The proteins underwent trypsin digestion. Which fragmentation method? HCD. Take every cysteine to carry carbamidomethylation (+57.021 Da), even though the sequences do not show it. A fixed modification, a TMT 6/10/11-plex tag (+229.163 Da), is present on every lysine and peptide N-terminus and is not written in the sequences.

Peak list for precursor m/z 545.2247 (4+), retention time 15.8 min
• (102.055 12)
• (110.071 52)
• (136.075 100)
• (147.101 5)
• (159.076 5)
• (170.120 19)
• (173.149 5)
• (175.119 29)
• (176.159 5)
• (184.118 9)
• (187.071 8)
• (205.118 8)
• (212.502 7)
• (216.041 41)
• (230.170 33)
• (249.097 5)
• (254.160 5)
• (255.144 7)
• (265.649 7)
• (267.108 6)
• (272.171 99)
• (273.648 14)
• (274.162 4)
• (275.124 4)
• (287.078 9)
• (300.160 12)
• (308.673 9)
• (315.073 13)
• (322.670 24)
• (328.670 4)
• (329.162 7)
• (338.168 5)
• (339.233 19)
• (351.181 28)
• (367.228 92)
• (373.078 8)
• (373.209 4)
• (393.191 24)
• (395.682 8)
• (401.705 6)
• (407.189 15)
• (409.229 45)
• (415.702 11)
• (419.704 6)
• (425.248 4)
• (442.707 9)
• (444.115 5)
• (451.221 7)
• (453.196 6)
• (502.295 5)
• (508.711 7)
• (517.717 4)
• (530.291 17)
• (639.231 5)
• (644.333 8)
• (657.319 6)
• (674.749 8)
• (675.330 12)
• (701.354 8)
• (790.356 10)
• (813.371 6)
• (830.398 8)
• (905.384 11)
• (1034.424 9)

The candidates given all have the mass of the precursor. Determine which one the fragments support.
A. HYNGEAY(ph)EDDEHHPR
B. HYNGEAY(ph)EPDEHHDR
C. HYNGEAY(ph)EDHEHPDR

Option A. Matched b and y ion counts: 26 for A, 18 for B and 20 for C.

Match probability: 0.99
Assignments:
| m/z | ion |
|---|---|
| 175.12 | y1 |
| 272.17 | y2 |
| 409.23 | y3 |
| 205.12 | y3++ |
| 273.65 | y4++ |
| 675.33 | y5 |
| 338.17 | y5++ |
| 790.36 | y6 |
| 395.68 | y6++ |
| 905.38 | y7 |
| 453.20 | y7++ |
| 1034.42 | y8 |
| 517.72 | y8++ |
| 639.23 | y9++ |
| 674.75 | y10++ |
| 367.23 | b1 |
| 184.12 | b1++ |
| 530.29 | b2 |
| 265.65 | b2++ |
| 644.33 | b3 |
| 322.67 | b3++ |
| 701.35 | b4 |
| 351.18 | b4++ |
| 830.40 | b5 |
| 415.70 | b5++ |
| 451.22 | b6++ |
| 254.16 | y2-H2O |
| 255.14 | y2-NH3 |
| 657.32 | y5-H2O |
| 329.16 | y5-H2O++ |
| 508.71 | y8-H2O++ |
| 813.37 | b5-NH3 |
| 407.19 | b5-NH3++ |
| 442.71 | b6-NH3++ |
| 339.23 | a1 |
| 502.30 | a2 |
| 159.08 | GE-CO internal |
| 187.07 | GE internal |
| 249.10 | EH-H2O internal |
| 267.11 | EH internal |
| 275.12 | HH internal |
| 287.08 | AY(ph)-CO internal |
| 315.07 | AY(ph) internal |
| 373.08 | Y(ph)E internal |
| 444.12 | EAY(ph) internal |
| 102.06 | imm E |
| 110.07 | imm H |
| 136.08 | imm Y |
| 216.04 | imm Y(ph) |
| 230.17 | tag ion |